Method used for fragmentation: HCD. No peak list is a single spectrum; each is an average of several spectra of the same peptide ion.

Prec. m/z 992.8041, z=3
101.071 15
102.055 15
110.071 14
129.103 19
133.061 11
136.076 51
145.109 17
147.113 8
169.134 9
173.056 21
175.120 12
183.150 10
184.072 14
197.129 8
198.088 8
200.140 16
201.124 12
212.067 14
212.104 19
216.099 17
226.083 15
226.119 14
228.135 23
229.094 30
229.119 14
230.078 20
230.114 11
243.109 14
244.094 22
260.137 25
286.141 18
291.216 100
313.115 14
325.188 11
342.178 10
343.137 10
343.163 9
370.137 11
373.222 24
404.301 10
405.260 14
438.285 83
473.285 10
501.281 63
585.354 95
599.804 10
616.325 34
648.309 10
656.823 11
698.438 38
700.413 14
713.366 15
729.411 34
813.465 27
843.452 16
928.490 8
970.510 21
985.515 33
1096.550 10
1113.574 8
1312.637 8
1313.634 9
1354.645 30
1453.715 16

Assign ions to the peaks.
291.216 (y1 +K[+144.1021]), 438.285 (y2 +F), 585.354 (y3 +F), 698.438 (y4 +I), 813.465 (y5 +D), 928.490 (y6 +D), 985.515 (y7 +G), 1113.574 (y8 +Q), 260.137 (b1 +[+144.1021]-D), 373.222 (b2 +I), 501.281 (b3 +Q), 970.510 (b7), 1312.637 (b10 +NNN), 1096.550 (y8-NH3), 1354.645 (y11-H3PO4), 1453.715 (y12-H3PO4), 473.285 (a3), 173.056 (int. GD), 200.140 (int. NI-CO), 201.124 (int. DI-CO), 216.099 (int. DQ-CO), 228.135 (int. NI), 229.094 (int. NN), 229.119 (int. DI), 243.109 (int. QN), 244.094 (int. DQ), 342.178 (int. NIN), 343.137 (int. NNN), 101.071 (immonium Q), 145.109 (intact tag), 1313.634 (b10 M+1)

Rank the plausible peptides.
[+144.1021]-DIQNINQNNNIVGS[+79.9663]DQGDDIFFK[+144.1021]
Confidence in the match: 0.99
Alternative assignments: -

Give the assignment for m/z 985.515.
The signal at m/z 985.515 corresponds to y7, namely the last 7 residues (GDDIFFK), charge 1+.

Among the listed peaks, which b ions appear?
b1, b2, b3, b7 and b10.

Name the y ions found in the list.
y1, y2, y3, y4, y5, y6, y7 and y8.